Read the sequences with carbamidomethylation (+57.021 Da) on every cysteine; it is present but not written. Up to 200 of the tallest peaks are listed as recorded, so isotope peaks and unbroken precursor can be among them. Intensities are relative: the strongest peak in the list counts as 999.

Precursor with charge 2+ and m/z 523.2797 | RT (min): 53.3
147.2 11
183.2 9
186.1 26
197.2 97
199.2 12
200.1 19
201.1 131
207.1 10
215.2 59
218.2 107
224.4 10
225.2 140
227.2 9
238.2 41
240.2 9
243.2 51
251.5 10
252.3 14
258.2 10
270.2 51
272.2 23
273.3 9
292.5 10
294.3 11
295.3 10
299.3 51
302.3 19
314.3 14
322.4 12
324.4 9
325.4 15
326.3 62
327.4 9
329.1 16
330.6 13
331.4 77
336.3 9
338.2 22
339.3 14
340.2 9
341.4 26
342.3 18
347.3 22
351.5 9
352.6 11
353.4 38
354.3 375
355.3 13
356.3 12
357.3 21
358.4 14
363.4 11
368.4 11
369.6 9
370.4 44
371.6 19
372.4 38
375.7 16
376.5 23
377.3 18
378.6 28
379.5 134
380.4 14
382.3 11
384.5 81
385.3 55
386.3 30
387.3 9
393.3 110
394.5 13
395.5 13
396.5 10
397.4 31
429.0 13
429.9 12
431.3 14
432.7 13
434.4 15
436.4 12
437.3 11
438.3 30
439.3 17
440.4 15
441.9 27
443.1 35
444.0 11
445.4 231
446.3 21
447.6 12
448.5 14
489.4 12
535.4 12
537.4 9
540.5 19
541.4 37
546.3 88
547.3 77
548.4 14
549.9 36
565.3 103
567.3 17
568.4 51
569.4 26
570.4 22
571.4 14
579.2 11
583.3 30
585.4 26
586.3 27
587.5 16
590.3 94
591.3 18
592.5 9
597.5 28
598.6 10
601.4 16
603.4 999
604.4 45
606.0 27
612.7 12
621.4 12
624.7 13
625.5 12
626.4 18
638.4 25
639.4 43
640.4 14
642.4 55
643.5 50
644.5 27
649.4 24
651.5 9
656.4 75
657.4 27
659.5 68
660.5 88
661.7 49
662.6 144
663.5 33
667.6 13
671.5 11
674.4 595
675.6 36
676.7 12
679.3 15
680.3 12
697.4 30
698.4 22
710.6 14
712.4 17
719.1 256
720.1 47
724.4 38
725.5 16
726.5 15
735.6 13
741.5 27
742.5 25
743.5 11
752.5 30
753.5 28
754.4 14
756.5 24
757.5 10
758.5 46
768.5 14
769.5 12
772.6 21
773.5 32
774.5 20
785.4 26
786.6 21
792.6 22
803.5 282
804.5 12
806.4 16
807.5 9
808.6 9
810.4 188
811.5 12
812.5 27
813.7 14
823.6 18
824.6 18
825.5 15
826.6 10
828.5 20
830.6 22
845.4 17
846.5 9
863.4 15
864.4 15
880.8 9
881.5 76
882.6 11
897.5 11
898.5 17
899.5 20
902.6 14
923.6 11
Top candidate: ELEASANIAK
Confidence: 99%
Modified residues: none
Mass error: -0.3 ppm
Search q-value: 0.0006
Neutral mass: 1044.545 Da
Peak labels: 201.1 -> y2-17 | 215.2 -> a2 | 218.2 -> y2 | 225.2 -> b2-18 | 243.2 -> b2 | 331.4 -> y3 | 354.3 -> b3-18 | 355.3 -> b3-18 iso1 | 393.3 -> y8-18(2+) | 445.4 -> y4 | 446.3 -> y4 iso1 | 585.4 -> y6-18 | 603.4 -> y6 | 604.4 -> y6 iso1 | 656.4 -> y7-18 | 674.4 -> y7 | 675.6 -> y7 iso1 | 697.4 -> b7-18 | 785.4 -> y8-18 | 803.5 -> y8 | 804.5 -> y8 iso1 | 810.4 -> b8-18 | 811.5 -> b8-18 iso1 | 881.5 -> b9-18 | 882.6 -> b9-18 iso1 | 899.5 -> b9

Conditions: Conditions of this sample: organism: Bdellovibrio bacteriovorus; material: cells; extract: sucrose gradient top fraction (soluble cytosolic proteins); method: LTQ Orbitrap Velos, CID, 120 min stepped gradient. The protease used was trypsin. Fragmentation technique: CID. MS2 resolution: low (0.5 m/z tolerance).